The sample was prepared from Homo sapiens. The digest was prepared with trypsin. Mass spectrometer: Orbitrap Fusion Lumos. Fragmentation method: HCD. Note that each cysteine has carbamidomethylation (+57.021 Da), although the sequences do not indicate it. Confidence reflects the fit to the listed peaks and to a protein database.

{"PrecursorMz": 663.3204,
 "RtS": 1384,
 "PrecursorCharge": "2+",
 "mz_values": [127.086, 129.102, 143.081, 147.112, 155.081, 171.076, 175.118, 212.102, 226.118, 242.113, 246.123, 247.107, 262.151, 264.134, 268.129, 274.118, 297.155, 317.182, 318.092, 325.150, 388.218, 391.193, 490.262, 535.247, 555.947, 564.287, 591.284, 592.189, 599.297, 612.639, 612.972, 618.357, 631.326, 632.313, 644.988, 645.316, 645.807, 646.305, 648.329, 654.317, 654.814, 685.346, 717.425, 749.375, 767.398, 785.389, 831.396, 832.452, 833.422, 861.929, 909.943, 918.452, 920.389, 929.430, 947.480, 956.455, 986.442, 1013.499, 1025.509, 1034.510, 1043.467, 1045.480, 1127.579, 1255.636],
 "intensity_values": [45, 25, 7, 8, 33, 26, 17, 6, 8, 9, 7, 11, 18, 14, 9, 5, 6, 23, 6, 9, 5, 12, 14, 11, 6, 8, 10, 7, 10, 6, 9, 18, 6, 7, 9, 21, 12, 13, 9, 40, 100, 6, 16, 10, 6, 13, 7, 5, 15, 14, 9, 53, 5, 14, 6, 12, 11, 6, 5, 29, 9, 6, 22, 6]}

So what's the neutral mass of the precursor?
Multiplying (m/z − 1.00728) by 2 gives a neutral mass of 1324.626 Da.

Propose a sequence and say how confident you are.
QYSDDVKVESR (confidence 0.99)

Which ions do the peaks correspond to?
175.118 [y1], 262.151 [y2], 264.134 [a2], 274.118 [b2-H2O], 318.092 [SDD internal], 391.193 [y3], 490.262 [y4], 592.189 [b5-NH3], 618.357 [y5], 654.317 [precursor-H2O 2+], 717.425 [y6], 832.452 [y7], 947.480 [y8], 1034.510 [y9]

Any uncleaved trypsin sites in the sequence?
After K7; 1 in total.